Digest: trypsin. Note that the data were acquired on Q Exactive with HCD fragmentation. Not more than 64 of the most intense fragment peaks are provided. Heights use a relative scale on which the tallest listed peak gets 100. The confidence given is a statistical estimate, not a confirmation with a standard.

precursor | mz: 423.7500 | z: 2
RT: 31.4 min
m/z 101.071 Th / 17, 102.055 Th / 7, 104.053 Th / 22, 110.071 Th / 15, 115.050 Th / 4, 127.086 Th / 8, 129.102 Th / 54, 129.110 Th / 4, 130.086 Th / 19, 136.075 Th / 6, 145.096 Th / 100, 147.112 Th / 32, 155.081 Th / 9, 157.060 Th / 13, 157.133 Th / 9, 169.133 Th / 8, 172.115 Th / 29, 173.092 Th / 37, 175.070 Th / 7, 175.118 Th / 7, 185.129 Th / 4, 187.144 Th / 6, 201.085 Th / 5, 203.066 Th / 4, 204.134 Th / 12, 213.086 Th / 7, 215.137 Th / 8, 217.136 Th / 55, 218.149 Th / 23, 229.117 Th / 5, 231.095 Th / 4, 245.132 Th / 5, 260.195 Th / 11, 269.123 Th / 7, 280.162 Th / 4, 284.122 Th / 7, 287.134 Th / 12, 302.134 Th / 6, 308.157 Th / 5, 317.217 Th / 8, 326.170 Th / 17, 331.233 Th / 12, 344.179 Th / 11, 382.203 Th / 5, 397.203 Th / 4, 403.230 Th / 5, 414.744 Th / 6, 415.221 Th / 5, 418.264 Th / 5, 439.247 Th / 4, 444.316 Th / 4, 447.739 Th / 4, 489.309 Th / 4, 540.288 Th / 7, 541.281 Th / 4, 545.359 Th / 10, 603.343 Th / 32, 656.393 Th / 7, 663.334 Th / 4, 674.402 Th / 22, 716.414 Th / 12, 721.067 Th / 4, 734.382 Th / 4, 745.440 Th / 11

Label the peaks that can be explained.
145.096 a2+ | 129.102 y1-H2O+ | 173.092 b2+ | 147.112 y1+ | 218.149 y2+ | 674.402 y6+ | 130.086 y1-NH3+ | 326.170 int ETL-H2O | 331.233 y3+ | 344.179 int ETL | 745.440 y7+ | 545.359 y5+ | 155.081 b2-H2O+ | 284.122 b3-H2O+ | 102.055 Imm-E | 656.393 y6-H2O+ | 414.744 precursor-H2O++ | 302.134 b3+ | 444.316 y4+

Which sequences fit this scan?
TAETLLAK (0.99)

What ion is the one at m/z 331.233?
Peak at m/z 331.233, assigned y3+: the last 3 residues (LAK), charge 1+.

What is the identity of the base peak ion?
The ion a2+ accounts for m/z 145.096: the first 2 residues (TA), charge 1+, minus CO.

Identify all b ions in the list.
b2 and b3.

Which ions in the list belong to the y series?
y1, y2, y3, y4, y5, y6 and y7.